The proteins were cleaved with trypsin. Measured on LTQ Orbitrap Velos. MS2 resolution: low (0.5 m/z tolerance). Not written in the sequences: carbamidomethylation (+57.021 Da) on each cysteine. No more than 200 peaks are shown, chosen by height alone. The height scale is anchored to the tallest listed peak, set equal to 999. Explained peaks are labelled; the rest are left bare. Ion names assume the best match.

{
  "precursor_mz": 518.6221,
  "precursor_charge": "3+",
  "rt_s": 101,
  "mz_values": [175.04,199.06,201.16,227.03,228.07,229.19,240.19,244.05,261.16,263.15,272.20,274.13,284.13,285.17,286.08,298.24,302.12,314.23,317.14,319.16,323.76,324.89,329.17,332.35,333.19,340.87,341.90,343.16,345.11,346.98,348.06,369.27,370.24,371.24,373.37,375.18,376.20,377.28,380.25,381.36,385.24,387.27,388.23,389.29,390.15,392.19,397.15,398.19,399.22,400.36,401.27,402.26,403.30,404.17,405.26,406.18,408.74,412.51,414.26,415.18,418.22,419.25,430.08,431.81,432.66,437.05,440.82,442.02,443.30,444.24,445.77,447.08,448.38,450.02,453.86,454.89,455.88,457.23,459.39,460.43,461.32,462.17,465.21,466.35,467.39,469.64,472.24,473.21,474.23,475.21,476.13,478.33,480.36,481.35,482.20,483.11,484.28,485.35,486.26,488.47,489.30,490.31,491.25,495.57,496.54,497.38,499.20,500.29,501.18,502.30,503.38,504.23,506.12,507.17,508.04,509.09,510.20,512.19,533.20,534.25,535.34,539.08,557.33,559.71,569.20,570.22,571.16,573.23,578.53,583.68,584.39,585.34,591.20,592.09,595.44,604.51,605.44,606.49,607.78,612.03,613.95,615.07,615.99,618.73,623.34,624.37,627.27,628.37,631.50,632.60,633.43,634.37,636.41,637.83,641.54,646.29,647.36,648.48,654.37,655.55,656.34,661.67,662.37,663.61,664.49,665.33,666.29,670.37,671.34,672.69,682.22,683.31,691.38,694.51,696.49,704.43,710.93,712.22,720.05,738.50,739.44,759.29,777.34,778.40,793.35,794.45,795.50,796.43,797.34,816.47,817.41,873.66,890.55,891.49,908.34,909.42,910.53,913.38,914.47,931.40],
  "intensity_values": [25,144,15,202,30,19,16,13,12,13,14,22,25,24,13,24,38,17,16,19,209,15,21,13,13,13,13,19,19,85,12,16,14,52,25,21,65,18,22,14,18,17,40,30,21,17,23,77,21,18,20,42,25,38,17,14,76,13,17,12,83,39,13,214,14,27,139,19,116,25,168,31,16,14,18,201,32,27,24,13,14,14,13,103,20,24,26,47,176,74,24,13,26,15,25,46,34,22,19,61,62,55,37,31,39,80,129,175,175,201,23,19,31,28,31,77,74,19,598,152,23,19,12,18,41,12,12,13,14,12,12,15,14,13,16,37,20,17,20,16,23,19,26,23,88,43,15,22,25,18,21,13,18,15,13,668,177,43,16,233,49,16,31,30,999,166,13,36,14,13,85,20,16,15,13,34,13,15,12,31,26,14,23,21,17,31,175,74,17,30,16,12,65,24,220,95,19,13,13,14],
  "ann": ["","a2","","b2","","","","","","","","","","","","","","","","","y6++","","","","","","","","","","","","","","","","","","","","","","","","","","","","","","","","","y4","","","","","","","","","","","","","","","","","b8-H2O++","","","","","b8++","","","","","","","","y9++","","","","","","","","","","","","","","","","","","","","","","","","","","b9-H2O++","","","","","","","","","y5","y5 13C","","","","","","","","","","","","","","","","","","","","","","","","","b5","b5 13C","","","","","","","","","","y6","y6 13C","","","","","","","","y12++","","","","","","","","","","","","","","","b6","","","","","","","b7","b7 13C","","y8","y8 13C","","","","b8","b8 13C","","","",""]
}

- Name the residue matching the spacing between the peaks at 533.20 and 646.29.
  The gap amounts to 113.09; the matching residue is leucine or isoleucine (L/I) at residue mass 113.08.

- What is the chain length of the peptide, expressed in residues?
  Number of residues: 14.

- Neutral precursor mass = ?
  It comes to 1552.844 Da, via (m/z − 1.00728) × 3.

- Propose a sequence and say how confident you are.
  LLPWIDGLLEAGEK - 0.99

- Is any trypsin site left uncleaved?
  The peptide contains none.

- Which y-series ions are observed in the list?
  y4, y5, y6, y8, y9 and y12.

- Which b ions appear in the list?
  b2, b5, b6, b7 and b8.

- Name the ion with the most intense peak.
  The peak at m/z 664.49 belongs to y12++, i.e. the last 12 residues (PWIDGLLEAGEK), charge 2+.